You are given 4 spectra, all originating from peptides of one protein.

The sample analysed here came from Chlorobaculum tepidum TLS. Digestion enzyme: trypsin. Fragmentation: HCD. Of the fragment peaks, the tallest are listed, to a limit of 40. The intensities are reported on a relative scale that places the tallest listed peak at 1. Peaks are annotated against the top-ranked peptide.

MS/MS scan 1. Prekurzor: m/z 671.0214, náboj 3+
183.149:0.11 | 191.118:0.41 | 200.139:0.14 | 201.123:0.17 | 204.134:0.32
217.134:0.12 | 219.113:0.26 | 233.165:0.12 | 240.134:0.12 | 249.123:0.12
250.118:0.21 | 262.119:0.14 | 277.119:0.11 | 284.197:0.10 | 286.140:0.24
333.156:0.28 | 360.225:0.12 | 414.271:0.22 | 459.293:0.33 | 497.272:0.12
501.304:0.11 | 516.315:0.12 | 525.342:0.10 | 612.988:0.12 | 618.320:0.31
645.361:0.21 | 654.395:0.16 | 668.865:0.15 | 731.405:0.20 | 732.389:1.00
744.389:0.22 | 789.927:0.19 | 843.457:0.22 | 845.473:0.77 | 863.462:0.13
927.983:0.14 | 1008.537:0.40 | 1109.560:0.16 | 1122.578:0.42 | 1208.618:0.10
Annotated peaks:
204.134 → y2 +GK
414.271 → y4 +PI
501.304 → y5 +S
744.389 → y7 +DQ
843.457 → y8 +V
1109.560 → y10 +EH
1208.618 → y11 +V
668.865 → y12++ +K
789.927 → y14++ +IE
863.462 → y15++ +F
927.983 → y16++ +E
286.140 → b3 +GVE
Suggested sequence: GVEFIEKVEHVDQSPIGK - confident

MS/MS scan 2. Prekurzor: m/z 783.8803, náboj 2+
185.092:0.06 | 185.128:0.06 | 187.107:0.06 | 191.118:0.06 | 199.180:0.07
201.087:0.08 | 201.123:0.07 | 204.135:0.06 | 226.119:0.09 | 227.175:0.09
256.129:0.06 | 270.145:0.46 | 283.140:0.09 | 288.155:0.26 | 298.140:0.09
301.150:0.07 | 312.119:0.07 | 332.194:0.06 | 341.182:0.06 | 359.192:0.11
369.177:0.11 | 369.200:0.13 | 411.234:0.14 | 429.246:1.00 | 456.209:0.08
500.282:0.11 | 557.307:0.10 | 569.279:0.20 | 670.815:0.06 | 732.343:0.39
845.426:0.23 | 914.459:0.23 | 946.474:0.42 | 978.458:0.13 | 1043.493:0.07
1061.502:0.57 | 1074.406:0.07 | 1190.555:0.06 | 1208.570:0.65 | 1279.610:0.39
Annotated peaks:
369.200 → y3 +GHR
569.279 → y5 +AE
732.343 → y6 +Y
845.426 → y7 +L
946.474 → y8 +T
1061.502 → y9 +D
1208.570 → y10 +F
1279.610 → y11 +A
288.155 → b3 +SSL
359.192 → b4 +A
1043.493 → y9-H2O
1190.555 → y10-H2O
270.145 → b3-H2O
341.182 → b4-H2O
185.128 → int LA
201.087 → int AE
201.123 → int SL
332.194 → int LAF
Suggested sequence: SSLAFDTLYAEGHR - confident

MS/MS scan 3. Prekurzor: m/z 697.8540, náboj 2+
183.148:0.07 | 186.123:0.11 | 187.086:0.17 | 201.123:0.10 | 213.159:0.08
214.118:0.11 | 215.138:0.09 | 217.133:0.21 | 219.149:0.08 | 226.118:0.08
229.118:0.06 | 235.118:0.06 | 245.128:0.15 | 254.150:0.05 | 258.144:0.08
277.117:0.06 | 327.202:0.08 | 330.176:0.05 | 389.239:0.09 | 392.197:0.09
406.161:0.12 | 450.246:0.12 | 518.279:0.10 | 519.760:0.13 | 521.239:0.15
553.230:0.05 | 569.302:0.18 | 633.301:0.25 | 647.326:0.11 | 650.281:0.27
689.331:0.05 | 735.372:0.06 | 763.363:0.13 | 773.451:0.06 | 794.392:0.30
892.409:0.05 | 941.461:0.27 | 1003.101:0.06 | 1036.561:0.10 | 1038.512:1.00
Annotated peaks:
389.239 → y3 +IEK
518.279 → y4 +E
647.326 → y5 +E
794.392 → y6 +F
941.461 → y7 +F
1038.512 → y8 +P
519.760 → y8++
258.144 → y2-H2O
689.331 → precursor-NH3++
392.197 → int PFF
406.161 → int FEE
521.239 → int PFFE
553.230 → int FFEE
650.281 → int PFFEE
763.363 → int PFFEEI
Suggested sequence: GLWPFFEEIEK - confident

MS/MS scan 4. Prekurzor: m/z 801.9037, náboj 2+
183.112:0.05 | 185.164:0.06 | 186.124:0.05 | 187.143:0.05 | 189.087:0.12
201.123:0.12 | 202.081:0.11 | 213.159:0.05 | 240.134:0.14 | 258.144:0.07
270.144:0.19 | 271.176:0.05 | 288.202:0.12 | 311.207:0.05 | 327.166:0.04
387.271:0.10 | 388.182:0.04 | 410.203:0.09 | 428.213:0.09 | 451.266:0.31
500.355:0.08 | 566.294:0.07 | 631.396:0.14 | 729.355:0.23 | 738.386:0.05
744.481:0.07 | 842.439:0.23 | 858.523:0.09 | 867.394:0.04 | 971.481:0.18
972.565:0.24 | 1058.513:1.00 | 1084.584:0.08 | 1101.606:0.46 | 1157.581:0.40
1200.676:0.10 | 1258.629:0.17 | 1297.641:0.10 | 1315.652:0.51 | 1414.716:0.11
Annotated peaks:
288.202 → y2 +LR
451.266 → y3 +Y
566.294 → y4 +D
729.355 → y5 +Y
842.439 → y6 +I
971.481 → y7 +E
1058.513 → y8 +S
1157.581 → y9 +V
1258.629 → y10 +T
1315.652 → y11 +G
1414.716 → y12 +V
189.087 → b2 +ST
271.176 → y2-NH3
1297.641 → y11-H2O
270.144 → b3-H2O
327.166 → b4-H2O
428.213 → b5-H2O
240.134 → int TVG-H2O
258.144 → int TVG
Suggested sequence: STVGTVSEIYDYLR - confident
Another precursor seems to contribute: LSSNVENNLMLVIR (2+), giving b2 201.123, y3 387.271, y4 500.355, y5 631.396, y6 744.481, y7 858.523, y8 972.565, y9 1101.606, y10 1200.676

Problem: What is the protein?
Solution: UvrABC system protein A (uvrA2, Q8KF05).

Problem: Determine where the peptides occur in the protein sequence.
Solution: SSLAFDTLYAEGHR (34-47), STVGTVSEIYDYLR (92-105), GLWPFFEEIEK (363-373), GVEFIEKVEHVDQSPIGK (665-682).

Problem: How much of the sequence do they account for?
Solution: covered=57; length=927 residues; coverage=6%